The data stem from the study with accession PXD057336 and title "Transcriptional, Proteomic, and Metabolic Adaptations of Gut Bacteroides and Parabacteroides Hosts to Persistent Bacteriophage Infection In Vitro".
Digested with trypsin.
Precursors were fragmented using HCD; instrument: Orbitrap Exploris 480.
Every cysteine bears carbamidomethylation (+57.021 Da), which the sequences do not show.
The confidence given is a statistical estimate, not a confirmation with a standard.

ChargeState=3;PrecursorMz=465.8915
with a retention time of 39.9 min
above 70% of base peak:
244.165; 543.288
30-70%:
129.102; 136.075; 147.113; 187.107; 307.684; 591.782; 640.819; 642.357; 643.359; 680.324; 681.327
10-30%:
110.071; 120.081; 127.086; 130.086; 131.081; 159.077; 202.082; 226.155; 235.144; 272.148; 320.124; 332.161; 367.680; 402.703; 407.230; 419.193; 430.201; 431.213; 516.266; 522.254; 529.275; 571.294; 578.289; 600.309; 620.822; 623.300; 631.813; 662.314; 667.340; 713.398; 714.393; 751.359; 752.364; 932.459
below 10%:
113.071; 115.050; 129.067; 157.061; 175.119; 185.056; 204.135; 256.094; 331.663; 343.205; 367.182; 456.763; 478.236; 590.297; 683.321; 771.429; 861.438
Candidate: SNYVAGHNFTTGK
Certainty: 0.99
PTMs: none | Molecular formula: C61H90N18O20 | Mass error: -3.7 ppm | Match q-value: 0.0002
Peak identities:
| m/z | ion |
|---|---|
| 110.07 | H immonium |
| 120.08 | F immonium |
| 129.10 | y1-H2O |
| 130.09 | y1-NH3 |
| 136.08 | Y immonium |
| 147.11 | y1 |
| 185.06 | b2-NH3 |
| 187.11 | y2-NH3 |
| 202.08 | b2 |
| 204.14 | y2 |
| 402.70 | y7 2+ |
| 431.21 | y8 2+ |
| 516.27 | y10 2+ |
| 667.34 | y6 |
| 932.46 | y9 |
Probable second peptide in the scan: ITRGDVAGTDYPK, charge 3, m/z 464.91; its peaks: y2 244.17, y3 407.23, y4 522.25, b5 543.29, y5 623.30, b6 642.36, y6 680.32, b7 713.40, y7 751.36